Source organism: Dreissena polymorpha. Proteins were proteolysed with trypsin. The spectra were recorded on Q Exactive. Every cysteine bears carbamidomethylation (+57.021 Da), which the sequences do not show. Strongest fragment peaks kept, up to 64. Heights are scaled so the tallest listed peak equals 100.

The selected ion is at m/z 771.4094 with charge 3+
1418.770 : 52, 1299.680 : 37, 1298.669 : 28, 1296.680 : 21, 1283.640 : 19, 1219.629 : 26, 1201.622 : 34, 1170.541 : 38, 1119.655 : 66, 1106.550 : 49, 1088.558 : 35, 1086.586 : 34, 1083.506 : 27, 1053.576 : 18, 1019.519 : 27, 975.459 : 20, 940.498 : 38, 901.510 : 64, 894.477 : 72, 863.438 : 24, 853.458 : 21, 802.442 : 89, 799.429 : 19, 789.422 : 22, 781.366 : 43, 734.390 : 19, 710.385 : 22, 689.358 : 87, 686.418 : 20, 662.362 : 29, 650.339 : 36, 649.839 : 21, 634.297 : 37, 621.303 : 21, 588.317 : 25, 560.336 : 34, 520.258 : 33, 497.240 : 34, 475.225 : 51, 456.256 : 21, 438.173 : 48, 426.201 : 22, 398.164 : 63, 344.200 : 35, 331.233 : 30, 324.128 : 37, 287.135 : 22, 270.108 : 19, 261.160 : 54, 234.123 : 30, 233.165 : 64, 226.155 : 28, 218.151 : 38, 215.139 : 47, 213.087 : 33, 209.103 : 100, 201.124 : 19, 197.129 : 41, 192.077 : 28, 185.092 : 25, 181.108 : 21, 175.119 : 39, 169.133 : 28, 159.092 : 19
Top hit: AHDNPVFLPSDPKYTWILAK (confidence 0.90)
Mods: none
Elemental formula: C110H162N26O29
Explained intensity: 26%
Bonds covered: 9 of 19
Observed mass: 2311.206 Da
Order not fixed by the main ion series: A1-H2, P5-V6, P9-D11, P12-I17, A19-K20
Labelled peaks:
159.092	Imm-W
181.108	a(2)
201.124	y(2)-NH3
209.103	b(2)
218.151	y(2)
324.128	b(3)
331.233	y(3)
344.200	int PVF
426.201	int DNPV
438.173	b(4)
560.336	y(9)++
634.297	b(6)
781.366	b(7)
1119.655	y(9)
1418.770	y(12)